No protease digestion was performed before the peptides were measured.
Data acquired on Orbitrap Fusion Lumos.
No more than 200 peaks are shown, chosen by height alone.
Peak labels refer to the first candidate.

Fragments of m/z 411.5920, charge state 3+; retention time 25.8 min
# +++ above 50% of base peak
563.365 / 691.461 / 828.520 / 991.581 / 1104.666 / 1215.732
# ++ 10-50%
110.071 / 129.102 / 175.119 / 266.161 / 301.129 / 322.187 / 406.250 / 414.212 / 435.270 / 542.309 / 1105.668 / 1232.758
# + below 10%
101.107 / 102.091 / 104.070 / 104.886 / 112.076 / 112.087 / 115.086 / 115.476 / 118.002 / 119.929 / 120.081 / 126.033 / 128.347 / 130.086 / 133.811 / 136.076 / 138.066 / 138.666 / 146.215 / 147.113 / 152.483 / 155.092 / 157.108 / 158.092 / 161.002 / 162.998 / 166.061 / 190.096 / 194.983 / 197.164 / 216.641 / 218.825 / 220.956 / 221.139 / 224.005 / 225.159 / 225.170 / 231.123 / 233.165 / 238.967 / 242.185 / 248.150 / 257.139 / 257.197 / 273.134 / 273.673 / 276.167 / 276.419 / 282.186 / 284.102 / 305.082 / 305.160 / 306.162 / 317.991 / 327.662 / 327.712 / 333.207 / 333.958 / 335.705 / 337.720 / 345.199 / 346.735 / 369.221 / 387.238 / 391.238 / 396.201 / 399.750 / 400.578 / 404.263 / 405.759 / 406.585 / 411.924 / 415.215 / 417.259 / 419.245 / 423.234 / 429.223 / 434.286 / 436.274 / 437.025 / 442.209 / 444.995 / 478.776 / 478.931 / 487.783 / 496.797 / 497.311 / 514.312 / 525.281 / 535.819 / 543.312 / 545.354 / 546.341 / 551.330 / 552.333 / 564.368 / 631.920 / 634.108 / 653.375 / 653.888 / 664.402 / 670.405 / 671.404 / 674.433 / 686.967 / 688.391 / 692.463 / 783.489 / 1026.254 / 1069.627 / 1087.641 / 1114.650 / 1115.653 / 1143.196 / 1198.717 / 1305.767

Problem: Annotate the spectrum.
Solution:
101.107 a1
110.071 imm H
112.087 imm R-NH3
120.081 imm F
136.076 imm Y
157.108 y1-H2O
158.092 y1-NH3
175.119 y1
225.159 b2-NH3
242.185 b2
257.197 internal KK
266.161 internal HK
273.134 internal YH-CO
273.673 y4-NH3++
282.186 y4++
301.129 internal YH
305.160 y2-NH3
306.162 y2-NH3 13C
322.187 y2
335.705 b5++
337.720 y5-NH3++
387.238 b3-H2O
391.238 b6-NH3++
399.750 b6++
406.250 y6-NH3++
414.212 internal LYH
415.215 internal LYH 13C
417.259 y3-H2O
429.223 internal YHK
435.270 y3
436.274 y3 13C
487.783 y7-NH3++
514.312 a4
525.281 b4-NH3
542.309 b4
543.312 b4 13C
545.354 y4-H2O
546.341 y4-NH3
563.365 y4
564.368 y4 13C
653.375 b5-NH3
670.405 b5
671.404 b5 13C
674.433 y5-NH3
691.461 y5
692.463 y5 13C
828.520 y6
991.581 y7
1087.641 y8-NH3
1104.666 y8
1105.668 y8 13C
1232.758 precursor

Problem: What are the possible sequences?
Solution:
1. KLYHKKIFR (confidence 99%)

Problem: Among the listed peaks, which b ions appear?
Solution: b2, b4, b5 and b6.